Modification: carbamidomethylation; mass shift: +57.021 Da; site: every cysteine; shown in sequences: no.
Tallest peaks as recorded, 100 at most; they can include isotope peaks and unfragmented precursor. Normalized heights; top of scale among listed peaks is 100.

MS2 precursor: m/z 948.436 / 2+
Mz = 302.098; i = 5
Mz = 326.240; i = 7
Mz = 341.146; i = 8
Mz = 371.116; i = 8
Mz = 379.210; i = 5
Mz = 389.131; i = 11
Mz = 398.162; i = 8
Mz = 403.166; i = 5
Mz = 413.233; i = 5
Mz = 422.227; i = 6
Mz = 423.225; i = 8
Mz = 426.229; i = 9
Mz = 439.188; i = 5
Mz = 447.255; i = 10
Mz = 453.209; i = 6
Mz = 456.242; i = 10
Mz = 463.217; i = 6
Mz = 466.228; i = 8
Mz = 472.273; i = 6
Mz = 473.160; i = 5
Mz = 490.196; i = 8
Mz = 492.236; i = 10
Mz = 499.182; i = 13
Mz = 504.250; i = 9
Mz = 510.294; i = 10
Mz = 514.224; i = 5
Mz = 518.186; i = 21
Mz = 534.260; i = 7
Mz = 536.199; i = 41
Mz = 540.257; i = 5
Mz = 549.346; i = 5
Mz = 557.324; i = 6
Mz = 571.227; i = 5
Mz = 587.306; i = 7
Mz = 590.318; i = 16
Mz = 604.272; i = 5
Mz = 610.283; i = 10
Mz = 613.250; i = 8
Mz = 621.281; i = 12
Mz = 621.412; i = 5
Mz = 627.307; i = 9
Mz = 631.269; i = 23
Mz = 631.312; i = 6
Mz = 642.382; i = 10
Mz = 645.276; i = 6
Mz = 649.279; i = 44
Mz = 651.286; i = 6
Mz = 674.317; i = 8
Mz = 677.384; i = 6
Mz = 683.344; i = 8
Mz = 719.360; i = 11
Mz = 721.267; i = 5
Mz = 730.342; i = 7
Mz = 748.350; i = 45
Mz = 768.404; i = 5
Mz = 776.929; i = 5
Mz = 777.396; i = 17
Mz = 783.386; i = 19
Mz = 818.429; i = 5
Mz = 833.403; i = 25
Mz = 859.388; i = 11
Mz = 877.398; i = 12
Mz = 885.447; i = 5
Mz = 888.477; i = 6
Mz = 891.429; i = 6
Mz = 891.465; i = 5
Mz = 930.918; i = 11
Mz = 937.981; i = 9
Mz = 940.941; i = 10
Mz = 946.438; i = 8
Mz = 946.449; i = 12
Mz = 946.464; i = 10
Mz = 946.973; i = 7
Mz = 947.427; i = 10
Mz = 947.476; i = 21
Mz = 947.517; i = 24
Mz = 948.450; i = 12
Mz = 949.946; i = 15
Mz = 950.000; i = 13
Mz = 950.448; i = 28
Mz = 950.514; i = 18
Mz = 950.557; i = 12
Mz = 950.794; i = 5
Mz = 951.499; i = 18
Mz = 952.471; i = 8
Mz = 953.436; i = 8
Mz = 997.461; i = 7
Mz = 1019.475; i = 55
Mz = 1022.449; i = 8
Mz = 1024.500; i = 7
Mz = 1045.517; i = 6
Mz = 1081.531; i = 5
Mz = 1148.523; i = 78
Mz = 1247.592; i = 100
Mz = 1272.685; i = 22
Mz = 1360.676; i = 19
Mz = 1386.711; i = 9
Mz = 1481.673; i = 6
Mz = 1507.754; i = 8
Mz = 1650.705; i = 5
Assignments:
590.318 → y6
719.360 → y7 +E
833.403 → y8 +N
1019.475 → y9 +W
1148.523 → y10 +E
1247.592 → y11 +V
1360.676 → y12 +I
1507.754 → y13 +F
302.098 → b3 +DGE
389.131 → b4 +S
536.199 → b5 +F
649.279 → b6 +I
748.350 → b7 +V
877.398 → b8 +E
1650.705 → b15
371.116 → b4-H2O
518.186 → b5-H2O
631.269 → b6-H2O
730.342 → b7-H2O
859.388 → b8-H2O
Candidate: DGESFIVEWNESEGAVK
ID confidence: 99%
Bonds covered: 10 of 16 | Neutral mass: 1894.857 Da | Order taken from the database: D1-E3, S12-A15, V16-K17

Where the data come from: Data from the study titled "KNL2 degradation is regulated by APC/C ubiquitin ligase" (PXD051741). Source organism: Arabidopsis thaliana. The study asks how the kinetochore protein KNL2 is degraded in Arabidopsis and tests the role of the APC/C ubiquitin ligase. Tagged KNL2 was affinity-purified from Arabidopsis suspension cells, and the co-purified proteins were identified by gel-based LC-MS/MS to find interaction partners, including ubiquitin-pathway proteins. Recorded for this sample: extract: IgG bead affinity purification, in-gel tryptic digest. Proteolytic enzyme: trypsin. Mass spectrometer: maXis.